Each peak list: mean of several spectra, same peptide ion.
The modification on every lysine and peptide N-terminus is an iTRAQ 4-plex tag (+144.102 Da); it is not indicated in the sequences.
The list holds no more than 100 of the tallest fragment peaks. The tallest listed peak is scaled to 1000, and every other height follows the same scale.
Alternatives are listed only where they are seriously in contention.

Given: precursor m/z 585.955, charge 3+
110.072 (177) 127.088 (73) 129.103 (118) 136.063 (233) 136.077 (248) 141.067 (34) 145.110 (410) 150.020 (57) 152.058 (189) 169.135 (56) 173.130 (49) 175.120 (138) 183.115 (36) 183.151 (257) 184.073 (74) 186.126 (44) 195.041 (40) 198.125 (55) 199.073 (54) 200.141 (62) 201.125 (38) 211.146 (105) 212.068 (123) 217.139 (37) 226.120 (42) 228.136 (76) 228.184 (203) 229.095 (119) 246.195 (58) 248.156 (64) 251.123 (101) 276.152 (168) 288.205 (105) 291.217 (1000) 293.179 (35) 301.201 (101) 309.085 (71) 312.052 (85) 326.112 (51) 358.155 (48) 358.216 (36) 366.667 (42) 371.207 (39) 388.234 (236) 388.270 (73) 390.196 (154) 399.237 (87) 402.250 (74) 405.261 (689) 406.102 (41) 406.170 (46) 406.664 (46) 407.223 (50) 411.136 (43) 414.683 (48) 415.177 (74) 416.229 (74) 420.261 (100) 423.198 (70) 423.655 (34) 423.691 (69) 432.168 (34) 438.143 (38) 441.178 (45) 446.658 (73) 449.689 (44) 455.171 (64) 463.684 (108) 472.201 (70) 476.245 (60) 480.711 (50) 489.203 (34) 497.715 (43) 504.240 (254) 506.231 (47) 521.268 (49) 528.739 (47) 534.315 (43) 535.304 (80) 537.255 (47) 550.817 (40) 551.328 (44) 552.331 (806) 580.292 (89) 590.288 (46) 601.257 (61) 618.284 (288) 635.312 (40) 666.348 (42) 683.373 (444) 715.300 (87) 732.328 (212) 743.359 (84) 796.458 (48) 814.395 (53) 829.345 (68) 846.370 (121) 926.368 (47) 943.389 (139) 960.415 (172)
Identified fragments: whole tag (145.110), internal NL-CO (200.141), internal NL (228.136), internal NN (229.095), a1 (248.156), b1 (276.152), y1 (291.217), y2-NH3 (388.234), b2 (390.196), y2 (405.261), a3 (476.245), b3 (504.240), y3-H2O (534.315), y3-NH3 (535.304), y3 (552.331), a4 (590.288), b4-NH3 (601.257), b4 (618.284), y4-NH3 (666.348), y4 (683.373), b5-NH3 (715.300), b5 (732.328), y5 (796.458), b6-NH3 (829.345), b6 (846.370), b7-NH3 (943.389), b7 (960.415)
Proposed sequence: MNNNNNNLMFNK
Assignment confidence: 0.99
Modifications: only the fixed ones | Formula: C67[13C]6H118N22[15N]2O22S2 | Theoretical neutral mass: 1754.8436 Da | Share of listed intensity explained: 53% | Bond coverage: 11 of 11 | Order not shown by the fragments: none

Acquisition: The material is from Plasmodium falciparum. Fragmentation method: HCD.